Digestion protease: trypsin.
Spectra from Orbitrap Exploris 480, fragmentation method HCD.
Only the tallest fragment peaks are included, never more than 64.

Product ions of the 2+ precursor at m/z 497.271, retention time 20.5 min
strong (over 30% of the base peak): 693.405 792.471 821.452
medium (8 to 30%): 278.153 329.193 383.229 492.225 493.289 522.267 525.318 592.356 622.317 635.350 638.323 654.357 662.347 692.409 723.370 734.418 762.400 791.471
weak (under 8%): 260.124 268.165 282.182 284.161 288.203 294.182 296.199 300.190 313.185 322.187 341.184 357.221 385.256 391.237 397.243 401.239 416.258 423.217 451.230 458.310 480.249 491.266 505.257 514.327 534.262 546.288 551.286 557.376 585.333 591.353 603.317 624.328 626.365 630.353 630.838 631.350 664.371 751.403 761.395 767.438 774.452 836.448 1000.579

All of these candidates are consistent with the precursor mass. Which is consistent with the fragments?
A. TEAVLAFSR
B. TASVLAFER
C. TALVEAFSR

B
Tally of matched b and y ions: 3 for A, 6 for B and 3 for C.

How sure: secure, 99%
Annotation: 260.124: b3; 341.184: b4-H2O; 451.230: y3; 522.267: y4; 635.350: y5; 734.418: y6; 821.452: y7
Further peaks fit a co-eluting peptide: TVVTVTIMK [z=2] - 278.153: y2; 300.190: b3; 391.237: y3; 401.239: b4; 591.353: y5; 791.471: y7